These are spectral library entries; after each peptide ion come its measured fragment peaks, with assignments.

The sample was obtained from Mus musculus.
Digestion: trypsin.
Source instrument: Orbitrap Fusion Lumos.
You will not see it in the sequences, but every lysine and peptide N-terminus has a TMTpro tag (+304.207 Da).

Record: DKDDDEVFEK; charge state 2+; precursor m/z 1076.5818
- m_z = 114.765, rel_int = 71
- m_z = 124.271, rel_int = 78
- m_z = 135.338, rel_int = 72
- m_z = 136.769, rel_int = 77
- m_z = 138.055, rel_int = 264
- m_z = 144.065, rel_int = 97
- m_z = 147.768, rel_int = 77
- m_z = 149.199, rel_int = 87
- m_z = 149.207, rel_int = 88
- m_z = 149.225, rel_int = 113
- m_z = 149.234, rel_int = 74
- m_z = 149.538, rel_int = 76
- m_z = 156.574, rel_int = 78
- m_z = 161.321, rel_int = 87
- m_z = 162.050, rel_int = 94
- m_z = 175.119, rel_int = 225
- m_z = 180.902, rel_int = 90
- m_z = 185.743, rel_int = 87
- m_z = 204.086, rel_int = 108
- m_z = 230.170, rel_int = 685
- m_z = 232.139, rel_int = 105
- m_z = 233.180, rel_int = 207
- m_z = 246.156, rel_int = 249
- m_z = 284.526, rel_int = 106
- m_z = 294.806, rel_int = 102
- m_z = 305.214, rel_int = 444, annotation = intact tag
- m_z = 320.227, rel_int = 106
- m_z = 335.223, rel_int = 117
- m_z = 343.278, rel_int = 100
- m_z = 345.646, rel_int = 97
- m_z = 388.287, rel_int = 218
- m_z = 414.195, rel_int = 102
- m_z = 420.241, rel_int = 244, annotation = b1
- m_z = 451.319, rel_int = 1000, annotation = y1
- m_z = 580.361, rel_int = 415, annotation = y2
- m_z = 599.314, rel_int = 172, annotation = b5²⁺
- m_z = 655.427, rel_int = 183
- m_z = 704.461, rel_int = 292
- m_z = 727.429, rel_int = 518, annotation = y3
- m_z = 778.776, rel_int = 109
- m_z = 826.499, rel_int = 140, annotation = y4
- m_z = 937.536, rel_int = 135, annotation = y5-H2O
- m_z = 955.543, rel_int = 323, annotation = y5
- m_z = 967.569, rel_int = 387, annotation = b3
- m_z = 1012.538, rel_int = 128
- m_z = 1041.502, rel_int = 115
- m_z = 1070.571, rel_int = 140, annotation = y6
- m_z = 1082.596, rel_int = 352, annotation = b4
- m_z = 1197.623, rel_int = 770, annotation = b5
- m_z = 1269.612, rel_int = 122
- m_z = 1326.666, rel_int = 516, annotation = b6
- m_z = 1425.733, rel_int = 382, annotation = b7
- m_z = 1572.798, rel_int = 143, annotation = b8
- m_z = 1701.837, rel_int = 230, annotation = b9
- m_z = 1923.984, rel_int = 135
- m_z = 1991.017, rel_int = 231
Estimated confidence: 0.99

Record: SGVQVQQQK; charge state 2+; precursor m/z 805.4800
- m_z = 110.517, rel_int = 14
- m_z = 114.540, rel_int = 13
- m_z = 114.824, rel_int = 12
- m_z = 116.865, rel_int = 14
- m_z = 117.649, rel_int = 14
- m_z = 120.595, rel_int = 15
- m_z = 138.055, rel_int = 19
- m_z = 152.061, rel_int = 22
- m_z = 160.261, rel_int = 17
- m_z = 161.956, rel_int = 15
- m_z = 173.149, rel_int = 41
- m_z = 175.118, rel_int = 65
- m_z = 179.169, rel_int = 24
- m_z = 183.198, rel_int = 16
- m_z = 195.284, rel_int = 19
- m_z = 196.942, rel_int = 23
- m_z = 198.859, rel_int = 17
- m_z = 202.046, rel_int = 21
- m_z = 230.170, rel_int = 313
- m_z = 232.176, rel_int = 60
- m_z = 272.172, rel_int = 42
- m_z = 276.129, rel_int = 20
- m_z = 305.214, rel_int = 264, annotation = intact tag
- m_z = 334.240, rel_int = 53
- m_z = 348.258, rel_int = 23
- m_z = 349.338, rel_int = 22
- m_z = 357.140, rel_int = 109
- m_z = 362.236, rel_int = 474
- m_z = 376.252, rel_int = 37
- m_z = 384.466, rel_int = 21
- m_z = 392.246, rel_int = 25, annotation = b1
- m_z = 421.272, rel_int = 362, annotation = a2
- m_z = 431.257, rel_int = 49, annotation = b2-H2O
- m_z = 442.275, rel_int = 23
- m_z = 444.170, rel_int = 49
- m_z = 449.267, rel_int = 1000, annotation = b2
- m_z = 451.319, rel_int = 72, annotation = y1
- m_z = 506.327, rel_int = 37
- m_z = 548.334, rel_int = 44, annotation = b3
- m_z = 576.240, rel_int = 27
- m_z = 579.377, rel_int = 35, annotation = y2
- m_z = 588.399, rel_int = 35
- m_z = 619.335, rel_int = 115
- m_z = 648.402, rel_int = 21, annotation = a4
- m_z = 662.379, rel_int = 125
- m_z = 676.394, rel_int = 47, annotation = b4
- m_z = 690.374, rel_int = 328
- m_z = 707.394, rel_int = 46
- m_z = 708.443, rel_int = 29
- m_z = 709.427, rel_int = 59
- m_z = 717.418, rel_int = 27
- m_z = 733.415, rel_int = 214
- m_z = 741.424, rel_int = 55
- m_z = 748.187, rel_int = 24
- m_z = 757.381, rel_int = 26
- m_z = 773.425, rel_int = 25
- m_z = 775.395, rel_int = 62
- m_z = 775.465, rel_int = 56, annotation = b5
- m_z = 787.389, rel_int = 120
- m_z = 835.498, rel_int = 37, annotation = y4
- m_z = 903.519, rel_int = 44, annotation = b6
- m_z = 1190.595, rel_int = 85
- m_z = 1391.672, rel_int = 25
- m_z = 1437.689, rel_int = 28
- m_z = 1442.146, rel_int = 26
- m_z = 1450.687, rel_int = 31
- m_z = 1452.711, rel_int = 65
Estimated confidence: 0.99

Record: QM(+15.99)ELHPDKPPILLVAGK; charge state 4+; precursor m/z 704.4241
- m_z = 110.071, rel_int = 462, annotation = H immonium
- m_z = 120.081, rel_int = 73
- m_z = 136.075, rel_int = 111
- m_z = 175.118, rel_int = 103
- m_z = 178.299, rel_int = 42
- m_z = 183.149, rel_int = 99
- m_z = 211.144, rel_int = 61
- m_z = 216.123, rel_int = 70
- m_z = 217.163, rel_int = 47
- m_z = 230.170, rel_int = 210
- m_z = 233.180, rel_int = 81
- m_z = 235.119, rel_int = 59
- m_z = 274.137, rel_int = 58
- m_z = 305.214, rel_int = 229, annotation = intact tag
- m_z = 319.194, rel_int = 44
- m_z = 323.224, rel_int = 167
- m_z = 367.735, rel_int = 309
- m_z = 376.287, rel_int = 77
- m_z = 388.288, rel_int = 149
- m_z = 404.282, rel_int = 265
- m_z = 406.262, rel_int = 103
- m_z = 409.218, rel_int = 39
- m_z = 417.205, rel_int = 63
- m_z = 418.298, rel_int = 50
- m_z = 420.241, rel_int = 66
- m_z = 433.272, rel_int = 59, annotation = b1
- m_z = 451.319, rel_int = 386, annotation = y1
- m_z = 466.253, rel_int = 64
- m_z = 480.247, rel_int = 39, annotation = b5²⁺
- m_z = 483.319, rel_int = 86
- m_z = 490.192, rel_int = 51
- m_z = 491.293, rel_int = 43
- m_z = 493.166, rel_int = 56
- m_z = 508.341, rel_int = 288, annotation = y2
- m_z = 518.325, rel_int = 156
- m_z = 548.373, rel_int = 64
- m_z = 565.363, rel_int = 41
- m_z = 577.362, rel_int = 168
- m_z = 579.378, rel_int = 373, annotation = y3
- m_z = 586.290, rel_int = 50, annotation = b7²⁺
- m_z = 587.347, rel_int = 186
- m_z = 589.876, rel_int = 56
- m_z = 591.344, rel_int = 45
- m_z = 592.341, rel_int = 112
- m_z = 593.314, rel_int = 72
- m_z = 605.357, rel_int = 1000
- m_z = 616.358, rel_int = 42
- m_z = 621.297, rel_int = 172
- m_z = 628.411, rel_int = 91
- m_z = 644.721, rel_int = 37
- m_z = 647.365, rel_int = 38
- m_z = 656.405, rel_int = 219
- m_z = 663.846, rel_int = 47
- m_z = 666.388, rel_int = 59
- m_z = 672.911, rel_int = 75
- m_z = 676.431, rel_int = 494
- m_z = 678.445, rel_int = 149, annotation = y4
- m_z = 686.415, rel_int = 258
- m_z = 691.749, rel_int = 41
- m_z = 692.082, rel_int = 112
- m_z = 699.077, rel_int = 42
- m_z = 709.349, rel_int = 82, annotation = b3
- m_z = 712.349, rel_int = 38
- m_z = 713.415, rel_int = 101
- m_z = 720.421, rel_int = 125
- m_z = 724.972, rel_int = 49
- m_z = 739.388, rel_int = 49
- m_z = 758.435, rel_int = 87, annotation = b4-CH4SO
- m_z = 791.529, rel_int = 118, annotation = y5
- m_z = 814.421, rel_int = 52
- m_z = 822.435, rel_int = 99, annotation = b4
- m_z = 838.546, rel_int = 53
- m_z = 845.223, rel_int = 41
- m_z = 895.499, rel_int = 82, annotation = b5-CH4SO
- m_z = 904.612, rel_int = 62, annotation = y6
- m_z = 959.491, rel_int = 37, annotation = b5
- m_z = 978.548, rel_int = 37
- m_z = 1044.631, rel_int = 49
- m_z = 1081.168, rel_int = 37
- m_z = 1136.638, rel_int = 45
- m_z = 1238.688, rel_int = 43
- m_z = 1248.666, rel_int = 48
- m_z = 1251.719, rel_int = 54
- m_z = 1253.702, rel_int = 75
- m_z = 1288.813, rel_int = 44
- m_z = 1330.794, rel_int = 37
- m_z = 1344.693, rel_int = 53
- m_z = 1455.901, rel_int = 65
- m_z = 1490.904, rel_int = 102
- m_z = 1539.867, rel_int = 39, annotation = b8-CH4SO
- m_z = 1545.114, rel_int = 37
- m_z = 1616.033, rel_int = 169
- m_z = 1819.076, rel_int = 57
- m_z = 1847.070, rel_int = 55, annotation = b11-CH4SO
- m_z = 1856.181, rel_int = 77, annotation = y12
- m_z = 1911.053, rel_int = 55, annotation = b11
- m_z = 1951.075, rel_int = 38
- m_z = 1960.151, rel_int = 77, annotation = b12-CH4SO
- m_z = 2024.139, rel_int = 47, annotation = b12
- m_z = 2112.196, rel_int = 156
Estimated confidence: 0.99

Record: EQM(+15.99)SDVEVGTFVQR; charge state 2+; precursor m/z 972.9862
- m_z = 111.299, rel_int = 13
- m_z = 117.474, rel_int = 11
- m_z = 118.857, rel_int = 10
- m_z = 119.034, rel_int = 14
- m_z = 122.212, rel_int = 12
- m_z = 122.751, rel_int = 14
- m_z = 149.199, rel_int = 18
- m_z = 149.209, rel_int = 27
- m_z = 149.227, rel_int = 20
- m_z = 155.080, rel_int = 16
- m_z = 174.124, rel_int = 13
- m_z = 175.118, rel_int = 77, annotation = y1
- m_z = 199.089, rel_int = 13
- m_z = 208.245, rel_int = 14
- m_z = 208.683, rel_int = 13
- m_z = 230.169, rel_int = 47
- m_z = 232.175, rel_int = 17
- m_z = 241.679, rel_int = 15
- m_z = 255.144, rel_int = 16
- m_z = 256.581, rel_int = 16
- m_z = 261.707, rel_int = 14
- m_z = 298.924, rel_int = 18
- m_z = 305.213, rel_int = 31, annotation = intact tag
- m_z = 315.786, rel_int = 15
- m_z = 355.095, rel_int = 16
- m_z = 406.260, rel_int = 32, annotation = a1
- m_z = 424.105, rel_int = 16
- m_z = 434.255, rel_int = 111, annotation = b1
- m_z = 451.316, rel_int = 16
- m_z = 472.286, rel_int = 26
- m_z = 534.318, rel_int = 59, annotation = a2
- m_z = 549.310, rel_int = 15, annotation = y4
- m_z = 562.313, rel_int = 58, annotation = b2
- m_z = 622.067, rel_int = 17
- m_z = 645.349, rel_int = 22, annotation = b3-CH4SO
- m_z = 707.381, rel_int = 39, annotation = y6
- m_z = 775.421, rel_int = 26
- m_z = 806.449, rel_int = 47, annotation = y7
- m_z = 815.397, rel_int = 20
- m_z = 839.434, rel_int = 53
- m_z = 847.407, rel_int = 51, annotation = b5-CH4SO
- m_z = 874.498, rel_int = 21
- m_z = 905.965, rel_int = 29
- m_z = 911.405, rel_int = 26, annotation = b5
- m_z = 935.493, rel_int = 23, annotation = y8
- m_z = 940.983, rel_int = 54, annotation = precursor-CH4SO²⁺
- m_z = 946.478, rel_int = 19, annotation = b6-CH4SO
- m_z = 955.523, rel_int = 20
- m_z = 981.641, rel_int = 17
- m_z = 1034.446, rel_int = 19
- m_z = 1034.559, rel_int = 89, annotation = y9
- m_z = 1075.518, rel_int = 39, annotation = b7-CH4SO
- m_z = 1140.521, rel_int = 23
- m_z = 1150.586, rel_int = 44
- m_z = 1175.583, rel_int = 22
- m_z = 1197.512, rel_int = 18
- m_z = 1229.526, rel_int = 25
- m_z = 1230.536, rel_int = 55
- m_z = 1236.617, rel_int = 26, annotation = y11
- m_z = 1237.620, rel_int = 77
- m_z = 1244.581, rel_int = 31
- m_z = 1320.657, rel_int = 46
- m_z = 1430.696, rel_int = 26
- m_z = 1448.717, rel_int = 75
- m_z = 1478.854, rel_int = 20
- m_z = 1642.771, rel_int = 20
- m_z = 1653.806, rel_int = 22
- m_z = 1703.816, rel_int = 32
- m_z = 1706.818, rel_int = 18
- m_z = 1720.826, rel_int = 96
- m_z = 1724.831, rel_int = 136
- m_z = 1750.803, rel_int = 24
- m_z = 1754.833, rel_int = 20
- m_z = 1785.833, rel_int = 38
- m_z = 1786.814, rel_int = 40
- m_z = 1788.826, rel_int = 40
- m_z = 1791.824, rel_int = 38
- m_z = 1795.919, rel_int = 40
- m_z = 1837.933, rel_int = 50
- m_z = 1863.953, rel_int = 31
- m_z = 1881.960, rel_int = 1000
- m_z = 1927.956, rel_int = 25
Estimated confidence: 0.99